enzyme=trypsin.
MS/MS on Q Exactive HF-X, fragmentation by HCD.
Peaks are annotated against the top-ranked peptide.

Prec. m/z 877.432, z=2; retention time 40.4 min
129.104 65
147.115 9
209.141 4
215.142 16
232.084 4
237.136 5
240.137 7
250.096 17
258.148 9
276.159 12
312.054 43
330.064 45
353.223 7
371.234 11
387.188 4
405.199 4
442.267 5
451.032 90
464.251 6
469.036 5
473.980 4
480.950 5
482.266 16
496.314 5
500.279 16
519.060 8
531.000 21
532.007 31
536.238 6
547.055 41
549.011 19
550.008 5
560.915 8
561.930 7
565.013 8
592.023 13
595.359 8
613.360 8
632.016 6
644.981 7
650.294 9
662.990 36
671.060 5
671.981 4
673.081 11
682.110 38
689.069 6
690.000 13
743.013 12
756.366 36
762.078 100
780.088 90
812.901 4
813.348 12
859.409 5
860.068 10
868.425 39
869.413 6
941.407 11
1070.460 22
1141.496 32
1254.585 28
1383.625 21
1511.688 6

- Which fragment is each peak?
  147.115: y1+
276.159: y2+
405.199: y3+
536.238: y4+
650.294: y5+
813.348: y6+
941.407: y7+
1070.460: y8+
1141.496: y9+
1254.585: y10+
1383.625: y11+
756.366: y12++
812.901: y13++
371.234: b3+
500.279: b4+
613.360: b5+
129.104: y1-H2O+
258.148: y2-H2O+
387.188: y3-H2O+
353.223: b3-H2O+
482.266: b4-H2O+
595.359: b5-H2O+
215.142: a2+
868.425: precursor-H2O++

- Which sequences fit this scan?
  EIKELAEQYNMEEK [0.99]

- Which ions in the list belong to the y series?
  y1, y2, y3, y4, y5, y6, y7, y8, y9, y10, y11, y12 and y13.